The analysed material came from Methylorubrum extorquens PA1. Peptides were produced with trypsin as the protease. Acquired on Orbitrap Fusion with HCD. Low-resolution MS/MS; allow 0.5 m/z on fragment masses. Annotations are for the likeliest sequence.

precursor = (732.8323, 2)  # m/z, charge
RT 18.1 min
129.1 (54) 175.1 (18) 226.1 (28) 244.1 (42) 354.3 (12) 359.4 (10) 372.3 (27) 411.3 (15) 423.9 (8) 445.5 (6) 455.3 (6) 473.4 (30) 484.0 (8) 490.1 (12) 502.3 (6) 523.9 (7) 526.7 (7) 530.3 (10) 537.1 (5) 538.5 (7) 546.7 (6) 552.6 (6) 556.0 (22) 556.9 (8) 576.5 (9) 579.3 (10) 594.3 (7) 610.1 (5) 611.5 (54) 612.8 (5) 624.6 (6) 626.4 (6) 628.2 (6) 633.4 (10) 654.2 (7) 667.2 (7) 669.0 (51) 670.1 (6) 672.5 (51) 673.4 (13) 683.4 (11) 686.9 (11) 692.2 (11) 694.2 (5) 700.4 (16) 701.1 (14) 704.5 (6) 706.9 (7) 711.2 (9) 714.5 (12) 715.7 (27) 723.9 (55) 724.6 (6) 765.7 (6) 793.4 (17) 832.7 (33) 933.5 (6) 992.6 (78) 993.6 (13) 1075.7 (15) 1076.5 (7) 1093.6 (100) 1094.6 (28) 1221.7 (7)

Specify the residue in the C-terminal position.
It is arginine (R).

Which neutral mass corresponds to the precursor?
1463.650 Da = 2 × (m/z − 1.00728).

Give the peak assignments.
b2 at 129.1 | y1 at 175.1 | b3-H2O at 226.1 | b3 at 244.1 | b4-H2O at 354.3 | y3 at 359.4 | b4 at 372.3 | b5-H2O at 455.3 | b5 at 473.4 | y9-H2O^2 at 538.5 | y10^2 at 611.5 | b6 at 633.4 | y11^2 at 669.0 | y6 at 672.5 | y6 iso1 at 673.4 | y12^2 at 704.5 | prec-H2O^2 at 723.9 | b7 at 793.4 | y7 at 832.7 | y8 at 992.6 | y8 iso1 at 993.6 | y9 at 1093.6 | y9 iso1 at 1094.6 | y10 at 1221.7

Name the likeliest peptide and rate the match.
GADKTC[Carbamidomethyl]C[Carbamidomethyl]PSEIAR 0.99

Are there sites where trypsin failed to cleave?
The chain stayed uncut after K4, which makes 1.

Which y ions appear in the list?
y1, y3, y6, y7, y8, y9, y10, y11 and y12.